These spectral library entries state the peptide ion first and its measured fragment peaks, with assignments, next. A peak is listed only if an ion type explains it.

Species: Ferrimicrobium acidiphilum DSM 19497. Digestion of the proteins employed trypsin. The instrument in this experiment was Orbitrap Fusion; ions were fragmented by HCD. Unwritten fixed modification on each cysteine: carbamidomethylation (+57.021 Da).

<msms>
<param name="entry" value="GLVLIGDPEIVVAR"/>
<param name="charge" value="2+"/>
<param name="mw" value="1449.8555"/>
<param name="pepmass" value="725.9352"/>
<mzs>143.12 171.11 175.12 185.16 199.18 213.16 227.18 246.16 270.18 284.20 345.22 355.27 383.27 392.24 399.22 444.29 468.35 496.35 534.80 557.38 591.35 783.47 898.50 955.52 1068.61 1181.69 1280.76</mzs>
<intensities>4 9 2 3 5 4 4 2 46 4 2 7 26 3 3 3 5 4 1 3 2 82 14 100 51 21 2</intensities>
<ion>"a2" "b2" "y1" "int. LV-28" "int. LI-28" "int. LV" "int. LI" "y2" "b3" "int. LIG" "y3" "a4" "b4" "y7^2+" "int. LIGD" "y4" "a5" "b5" "y10^2+" "y5" "y11^2+" "y7" "y8" "y9" "y10" "y11" "y12"</ion>
</msms>
Estimated confidence: 0.99

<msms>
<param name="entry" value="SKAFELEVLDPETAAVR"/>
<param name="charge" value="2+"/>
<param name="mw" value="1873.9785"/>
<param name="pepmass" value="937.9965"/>
<mzs>216.13 231.10 269.16 287.17 348.15 434.24 545.27 563.28 676.37 725.39 743.41 805.41 858.43 876.49 904.48 929.00 929.48 971.52 1017.57 1070.59 1132.59 1199.63 1312.72 1441.75 1588.82 1659.86</mzs>
<intensities>8 3 4 9 6 7 4 12 18 4 100 15 34 4 22 4 7 45 16 36 28 44 39 24 17 16</intensities>
<ion>"b2" "int. ET" "b3-18" "b3" "int. AFE" "b4" "b5-18" "b5" "b6" "y7-18" "y7" "b7" "y8" "a8" "b8" "prec-18^2+" "prec-17^2+" "y9" "b9" "y10" "b10" "y11" "y12" "y13" "y14" "y15"</ion>
</msms>
Estimated confidence: 0.99

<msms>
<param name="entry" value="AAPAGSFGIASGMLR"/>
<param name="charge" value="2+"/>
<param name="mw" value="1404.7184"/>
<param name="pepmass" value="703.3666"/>
<mzs>141.10 143.08 169.10 175.12 226.12 240.13 311.17 313.15 368.19 455.22 460.22 476.26 517.24 563.30 584.28 623.32 632.33 634.33 659.32 667.85 747.42 772.40 804.44 951.51 1038.54 1095.56 1166.60 1263.65</mzs>
<intensities>3 1 5 1 3 3 1 4 2 1 2 3 1 5 1 9 100 13 1 4 4 1 21 13 9 25 9 6</intensities>
<ion>"int. AP-28" "b2" "int. AP" "y1" "int. PAG" "b3" "b4" "int. PAGS" "b5" "b6" "int. PAGSF" "y4" "int. PAGSFG" "y5" "b7-18" "y13-18^2+" "y13^2+" "y6" "b8" "y14^2+" "y7" "b9" "y8" "y9" "y10" "y11" "y12" "y13"</ion>
</msms>
Estimated confidence: 0.99

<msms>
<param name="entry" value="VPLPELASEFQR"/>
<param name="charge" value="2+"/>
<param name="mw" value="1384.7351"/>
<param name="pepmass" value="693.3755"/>
<mzs>169.13 175.12 183.15 197.13 211.14 227.10 310.21 340.19 407.26 529.77 538.77 595.31 643.84 649.39 666.32 684.37 737.36 850.44 979.48 1076.54 1189.62 1286.68</mzs>
<intensities>7 1 5 19 5 3 14 3 2 2 48 11 19 2 8 3 12 11 7 100 19 3</intensities>
<ion>"a2" "y1" "int. PL-28" "b2" "int. PL" "int. PE" "b3" "int. LPE" "b4" "y9-18^2+" "y9^2+" "y10^2+" "y11^2+" "b6" "y5" "prec-18^2+" "y6" "y7" "y8" "y9" "y10" "y11"</ion>
</msms>
Estimated confidence: 0.99

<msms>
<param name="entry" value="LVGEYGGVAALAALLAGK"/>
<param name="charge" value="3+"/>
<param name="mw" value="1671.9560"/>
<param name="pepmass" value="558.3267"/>
<mzs>157.13 185.13 185.17 204.13 213.16 256.17 275.17 378.76 388.26 501.34 572.38 643.42 676.33 756.50 775.40 827.54 846.44 898.58 917.47</mzs>
<intensities>6 8 22 7 13 8 20 6 17 24 62 100 18 40 28 30 27 24 39</intensities>
<ion>"int. AL-28" "int. AL" "a2" "y2" "b2" "int. AAL" "y3" "y8^2+" "y4" "y5" "y6" "y7" "b7" "y8" "b8" "y9" "b9" "y10" "b10"</ion>
</msms>
Estimated confidence: 0.99

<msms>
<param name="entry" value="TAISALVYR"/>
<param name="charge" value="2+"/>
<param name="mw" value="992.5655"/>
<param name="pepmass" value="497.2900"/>
<mzs>136.08 145.10 173.09 175.12 254.15 268.17 272.16 286.18 321.16 338.18 420.22 437.25 533.30 550.34 621.37 690.39 691.38 708.41 821.49 892.53</mzs>
<intensities>3 28 26 7 2 2 5 4 3 4 2 6 2 13 27 2 2 100 50 4</intensities>
<ion>"immonium Y" "a2" "b2" "y1" "int. AIS-18" "b3-18" "int. AIS" "b3" "y2-17" "y2" "y3-17" "y3" "y4-17" "y4" "y5" "y6-18" "y6-17" "y6" "y7" "y8"</ion>
</msms>
Estimated confidence: 0.99